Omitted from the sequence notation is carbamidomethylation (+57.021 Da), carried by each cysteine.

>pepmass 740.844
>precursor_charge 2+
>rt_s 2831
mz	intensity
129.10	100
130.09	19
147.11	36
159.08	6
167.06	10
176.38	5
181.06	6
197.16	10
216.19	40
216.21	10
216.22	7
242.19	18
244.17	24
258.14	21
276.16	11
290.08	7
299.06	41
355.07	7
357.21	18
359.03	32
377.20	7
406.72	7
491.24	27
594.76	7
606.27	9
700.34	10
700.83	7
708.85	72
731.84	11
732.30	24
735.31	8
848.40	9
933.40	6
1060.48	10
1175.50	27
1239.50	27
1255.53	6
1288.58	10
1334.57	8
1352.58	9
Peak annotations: y1 147.11, y2 276.16, y3 377.20, y4 491.24, y5 606.27, y6 735.31, y7 848.40, y10 1239.50, y11 1352.58, b2 242.19, b3 357.21, b11 1334.57, y1-H2O 129.10, y1-NH3 130.09, y2-H2O 258.14, y9-CH4SO 1060.48, y10-CH4SO 1175.50, y11-CH4SO 1288.58, b10-NH3²⁺ 594.76, p-CH4SO²⁺ 708.85, p-H2O²⁺ 731.84
Best candidate: KLDEM[+15.9949]LEDNTEK
Assignment confidence: confident
Mods: oxidation on M5; Molecular formula: C60H101N15O26S; Matched intensity: 63%; Backbone bonds with an ion: 10 of 11; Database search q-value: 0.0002; Observed mass: 1479.673 Da; Residues whose order the peaks leave open: E4-M5

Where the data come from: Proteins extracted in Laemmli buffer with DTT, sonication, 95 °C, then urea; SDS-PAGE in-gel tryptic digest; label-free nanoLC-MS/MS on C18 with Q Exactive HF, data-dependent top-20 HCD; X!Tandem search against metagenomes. Sample details: organism: microbial mat metagenome (Epsilon- and Gammaproteobacteria); material: filamentous microbial biofilm; setting: shallow-water marine gas vent, about 3 m depth; extract: total protein, Laemmli buffer and urea, in-gel trypsin digest; method: label-free nanoLC-MS/MS, C18, Q Exactive HF, data-dependent acquisition. Proteins were cut into peptides with trypsin.